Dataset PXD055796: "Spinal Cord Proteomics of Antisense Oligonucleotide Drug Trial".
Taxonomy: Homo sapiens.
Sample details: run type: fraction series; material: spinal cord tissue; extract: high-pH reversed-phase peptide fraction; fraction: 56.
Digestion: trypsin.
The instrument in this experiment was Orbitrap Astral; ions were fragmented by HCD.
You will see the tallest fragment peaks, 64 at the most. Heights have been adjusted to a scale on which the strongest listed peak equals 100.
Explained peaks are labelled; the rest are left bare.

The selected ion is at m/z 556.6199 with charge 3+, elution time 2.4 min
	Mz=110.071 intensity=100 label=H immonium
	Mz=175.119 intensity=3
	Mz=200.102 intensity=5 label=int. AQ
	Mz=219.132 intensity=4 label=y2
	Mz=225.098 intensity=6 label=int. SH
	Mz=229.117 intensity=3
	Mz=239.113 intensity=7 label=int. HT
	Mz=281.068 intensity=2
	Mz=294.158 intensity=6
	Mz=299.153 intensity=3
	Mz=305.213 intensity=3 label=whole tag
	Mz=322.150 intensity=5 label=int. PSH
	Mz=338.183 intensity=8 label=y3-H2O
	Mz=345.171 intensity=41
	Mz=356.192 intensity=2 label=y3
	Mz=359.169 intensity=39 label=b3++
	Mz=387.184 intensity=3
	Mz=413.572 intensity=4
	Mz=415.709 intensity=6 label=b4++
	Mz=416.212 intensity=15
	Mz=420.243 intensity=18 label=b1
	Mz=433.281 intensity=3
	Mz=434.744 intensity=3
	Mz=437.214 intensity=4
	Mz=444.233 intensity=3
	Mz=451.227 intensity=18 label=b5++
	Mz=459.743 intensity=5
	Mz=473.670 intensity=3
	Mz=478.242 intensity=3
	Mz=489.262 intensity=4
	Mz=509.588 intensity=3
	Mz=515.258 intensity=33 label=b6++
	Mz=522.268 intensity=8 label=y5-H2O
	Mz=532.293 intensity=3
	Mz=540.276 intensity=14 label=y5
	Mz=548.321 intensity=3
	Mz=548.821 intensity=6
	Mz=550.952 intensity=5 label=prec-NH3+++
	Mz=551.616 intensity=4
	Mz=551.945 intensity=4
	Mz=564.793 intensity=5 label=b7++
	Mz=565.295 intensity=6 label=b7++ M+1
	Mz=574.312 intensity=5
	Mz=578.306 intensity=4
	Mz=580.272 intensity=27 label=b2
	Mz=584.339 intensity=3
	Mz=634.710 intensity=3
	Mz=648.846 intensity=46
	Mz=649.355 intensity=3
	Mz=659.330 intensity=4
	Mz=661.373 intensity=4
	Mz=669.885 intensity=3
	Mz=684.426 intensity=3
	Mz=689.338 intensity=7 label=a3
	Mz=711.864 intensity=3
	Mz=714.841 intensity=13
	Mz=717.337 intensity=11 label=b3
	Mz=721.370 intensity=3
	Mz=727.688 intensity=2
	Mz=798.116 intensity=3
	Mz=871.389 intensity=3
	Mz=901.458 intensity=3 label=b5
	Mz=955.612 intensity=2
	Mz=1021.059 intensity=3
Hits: {"(+304.21)-DC(+57.02)HLAQVPSHTV": "99%"}
Modifications: a TMTpro tag on the N-terminus and carbamidomethylation on C2 | Calculated mass: 1666.8422 Da | Explained intensity: 59% | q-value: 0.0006